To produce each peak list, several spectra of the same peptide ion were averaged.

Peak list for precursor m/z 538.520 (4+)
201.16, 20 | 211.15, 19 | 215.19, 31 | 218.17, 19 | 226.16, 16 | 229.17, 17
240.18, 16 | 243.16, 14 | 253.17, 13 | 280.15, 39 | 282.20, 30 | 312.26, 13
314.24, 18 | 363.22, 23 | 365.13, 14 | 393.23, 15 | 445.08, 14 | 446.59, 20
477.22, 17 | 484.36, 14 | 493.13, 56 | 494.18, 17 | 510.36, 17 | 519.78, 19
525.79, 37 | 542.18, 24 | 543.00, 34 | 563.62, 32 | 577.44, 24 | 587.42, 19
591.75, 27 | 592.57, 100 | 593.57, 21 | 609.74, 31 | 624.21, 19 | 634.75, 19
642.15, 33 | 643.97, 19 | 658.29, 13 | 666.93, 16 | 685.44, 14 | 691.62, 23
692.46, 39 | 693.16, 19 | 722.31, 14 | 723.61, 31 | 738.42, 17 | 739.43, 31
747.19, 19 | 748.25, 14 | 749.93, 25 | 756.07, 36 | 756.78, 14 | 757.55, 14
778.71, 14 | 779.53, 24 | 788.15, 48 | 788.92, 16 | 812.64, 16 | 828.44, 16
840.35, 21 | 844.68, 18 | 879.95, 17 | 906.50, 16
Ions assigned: 218.17 = y2+ +AK; 477.22 = y4+ +MQ; 738.42 = y6+ +M(ox)N; 609.74 = y10++; 666.93 = y11++ +D; 723.61 = y12++ +L; 788.15 = y13++ +E; 525.79 = y13+++; 844.68 = y14++ +I; 563.62 = y14+++; 879.95 = y15++ +A; 280.15 = b3+ +E(pyro)AP; 393.23 = b4+ +L; 577.44 = b6+ +AI; 201.16 = y2-NH3+
Shortlist:
1. E(pyro)APLAIELDHDKVM(ox)NMQAK (prob. 0.80)
2. E(pyro)APLAIELDHDKVMNM(ox)QAK (prob. 0.20)
The doubt is over which residue is modified.
Protein's organism: Escherichia coli

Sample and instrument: Organism of origin: Escherichia coli. Peptides were fragmented with HCD. MS2 resolution: low (0.5 m/z tolerance).